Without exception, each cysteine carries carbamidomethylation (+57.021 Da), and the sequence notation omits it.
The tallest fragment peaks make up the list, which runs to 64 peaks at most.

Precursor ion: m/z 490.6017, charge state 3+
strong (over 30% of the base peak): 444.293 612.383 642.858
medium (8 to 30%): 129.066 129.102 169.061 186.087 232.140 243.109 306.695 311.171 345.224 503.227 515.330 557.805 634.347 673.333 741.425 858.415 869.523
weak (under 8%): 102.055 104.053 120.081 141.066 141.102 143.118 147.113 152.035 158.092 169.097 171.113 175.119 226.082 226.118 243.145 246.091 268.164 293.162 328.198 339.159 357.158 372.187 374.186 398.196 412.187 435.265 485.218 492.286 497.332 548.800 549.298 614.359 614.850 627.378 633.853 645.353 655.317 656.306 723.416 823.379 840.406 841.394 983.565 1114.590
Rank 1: GQGIMNKEPAVIGR [99%]
Elemental formula: C62H108N20O19S | Calculated monoisotopic mass: 1468.7820 Da | Backbone bonds with an ion: 12 of 13 | Measured neutral mass: 1468.783 Da | Order not shown by the fragments: G1-Q2
Marked peaks: 175.119 y1, 232.140 y2, 345.224 y3, 444.293 y4, 515.330 y5, 612.383 y6, 306.695 y6^2, 741.425 y7, 869.523 y8, 435.265 y8^2, 983.565 y9, 492.286 y9^2, 557.805 y10^2, 642.858 y12^2, 186.087 b2, 243.109 b3, 858.415 b8, 328.198 y3-NH3, 723.416 y7-H2O, 548.800 y10-H2O^2, 549.298 y10-NH3^2, 633.853 y12-H2O^2, 634.347 y12-NH3^2, 169.061 b2-NH3, 226.082 b3-NH3, 840.406 b8-H2O, 841.394 b8-NH3, 158.092 a2, 141.102 internal-PA-CO, 143.118 internal-GI-CO, 169.097 internal-PA, 171.113 internal-GI, 243.145 internal-NK, 246.091 internal-MN, 268.164 internal-PAV, 372.187 internal-NKE, 374.186 internal-MNK, 503.227 internal-MNKE, 102.055 imm. E, 104.053 imm. M

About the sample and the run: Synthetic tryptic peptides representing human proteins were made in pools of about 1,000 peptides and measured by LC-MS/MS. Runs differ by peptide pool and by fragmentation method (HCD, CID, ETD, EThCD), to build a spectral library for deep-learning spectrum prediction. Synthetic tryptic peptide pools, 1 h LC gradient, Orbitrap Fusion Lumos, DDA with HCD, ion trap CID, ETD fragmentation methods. The sample: run type: standard; material: synthetic tryptic peptide pool. MS2 fragmentation method: HCD. No biological sample was used; the peptides were synthesised.